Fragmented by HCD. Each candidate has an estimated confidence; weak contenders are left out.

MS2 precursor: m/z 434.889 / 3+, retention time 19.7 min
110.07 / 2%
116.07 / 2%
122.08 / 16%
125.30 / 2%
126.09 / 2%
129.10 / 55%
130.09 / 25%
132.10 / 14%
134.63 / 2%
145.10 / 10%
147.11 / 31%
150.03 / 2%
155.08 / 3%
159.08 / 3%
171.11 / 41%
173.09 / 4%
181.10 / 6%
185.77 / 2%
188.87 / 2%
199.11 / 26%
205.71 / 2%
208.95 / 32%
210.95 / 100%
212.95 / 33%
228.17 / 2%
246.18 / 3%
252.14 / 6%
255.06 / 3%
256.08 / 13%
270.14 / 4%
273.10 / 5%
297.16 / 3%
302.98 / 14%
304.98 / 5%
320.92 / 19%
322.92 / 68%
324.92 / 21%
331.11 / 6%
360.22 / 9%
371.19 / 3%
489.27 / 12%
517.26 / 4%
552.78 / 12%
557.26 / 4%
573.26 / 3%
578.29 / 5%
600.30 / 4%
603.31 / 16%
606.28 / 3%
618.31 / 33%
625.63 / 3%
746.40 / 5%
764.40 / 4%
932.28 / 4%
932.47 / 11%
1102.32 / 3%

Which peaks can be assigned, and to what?
147.11 y1; 246.18 y2; 360.22 y3; 489.27 y4; 618.31 y5; 746.40 y6; 932.47 y8; 517.26 y9²⁺; 552.78 y10²⁺; 603.31 y11²⁺; 199.11 b2; 270.14 b3; 371.19 b4; 557.26 b6; 129.10 y1-H2O; 130.09 y1-NH3; 228.17 y2-H2O; 600.30 y5-H2O; 181.10 b2-H2O; 252.14 b3-H2O; 171.11 a2

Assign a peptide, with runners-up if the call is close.
PTATGEKEENVK - 99%

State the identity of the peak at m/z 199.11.
m/z 199.11 is b2: the first 2 residues (PT), charge 1+.